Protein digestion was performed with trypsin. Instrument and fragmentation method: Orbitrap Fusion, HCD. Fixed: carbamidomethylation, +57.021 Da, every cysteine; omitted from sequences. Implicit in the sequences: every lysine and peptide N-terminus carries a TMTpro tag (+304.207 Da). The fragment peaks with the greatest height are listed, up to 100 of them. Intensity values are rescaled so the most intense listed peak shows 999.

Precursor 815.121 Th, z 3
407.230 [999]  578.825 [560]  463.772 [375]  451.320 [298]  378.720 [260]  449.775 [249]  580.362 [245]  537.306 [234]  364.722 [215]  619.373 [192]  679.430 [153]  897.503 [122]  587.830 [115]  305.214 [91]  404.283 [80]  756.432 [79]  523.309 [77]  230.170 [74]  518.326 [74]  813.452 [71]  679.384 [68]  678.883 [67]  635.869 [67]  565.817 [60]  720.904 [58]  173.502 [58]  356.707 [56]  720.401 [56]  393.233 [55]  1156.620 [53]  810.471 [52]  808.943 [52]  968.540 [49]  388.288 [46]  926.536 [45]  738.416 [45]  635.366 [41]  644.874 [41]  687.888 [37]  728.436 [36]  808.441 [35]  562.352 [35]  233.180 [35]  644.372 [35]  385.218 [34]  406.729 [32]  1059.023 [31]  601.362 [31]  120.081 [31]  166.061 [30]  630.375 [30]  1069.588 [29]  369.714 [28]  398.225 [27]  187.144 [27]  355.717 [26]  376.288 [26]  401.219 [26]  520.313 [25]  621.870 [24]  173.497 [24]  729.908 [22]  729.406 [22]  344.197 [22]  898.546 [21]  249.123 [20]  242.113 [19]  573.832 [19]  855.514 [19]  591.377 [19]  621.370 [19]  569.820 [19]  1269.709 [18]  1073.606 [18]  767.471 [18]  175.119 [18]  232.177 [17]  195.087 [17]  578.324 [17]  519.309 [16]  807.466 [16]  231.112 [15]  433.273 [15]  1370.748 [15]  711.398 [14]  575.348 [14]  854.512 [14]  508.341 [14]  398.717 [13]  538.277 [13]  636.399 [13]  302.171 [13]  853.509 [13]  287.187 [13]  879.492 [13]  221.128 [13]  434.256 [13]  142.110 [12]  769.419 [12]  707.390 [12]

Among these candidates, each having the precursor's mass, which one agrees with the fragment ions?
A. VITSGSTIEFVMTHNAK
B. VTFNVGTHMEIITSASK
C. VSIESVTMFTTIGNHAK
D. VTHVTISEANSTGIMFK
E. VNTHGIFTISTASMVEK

E = VNTHGIFTISTASMVEK. b and y ions matched to peaks: 3 for A, 2 for B, 2 for C, 3 for D and 25 for E.

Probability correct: 99%
Ions assigned:
y_1+	451.320
y_2+	580.362
y_3+	679.430
y_4+	810.471
y_5+	897.503
y_6+	968.540
y_7+	1069.588
y_8+	1156.620
y_9+	1269.709
y_10+	1370.748
b_1+	404.283
b_2+	518.326
b_3+	619.373
b_4+	756.432
b_4++	378.720
b_5+	813.452
b_5++	407.230
b_6+	926.536
b_6++	463.772
b_7+	1073.606
b_7++	537.306
b_8++	587.830
b_9++	644.372
b_10++	687.888
b_11++	738.416
y_2-H2O+	562.352
y_5-H2O+	879.492
b_3-H2O+	601.362
b_4-H2O++	369.714
b_5-H2O++	398.225
b_5-NH3++	398.717
b_10-H2O++	678.883
b_11-H2O++	729.406
b_13-H2O++	808.441
a_1+	376.288
a_3+	591.377
a_4+	728.436
a_6+	898.546
internal HG	195.087
internal FT-CO	221.128
internal FT-H2O	231.112
internal FT	249.123
internal TIS	302.171
Imm-F	120.081
tag ion	305.214
b_9++ isotope	644.874
b_10-H2O++ isotope	679.384
b_11-H2O++ isotope	729.908
b_13-H2O++ isotope	808.943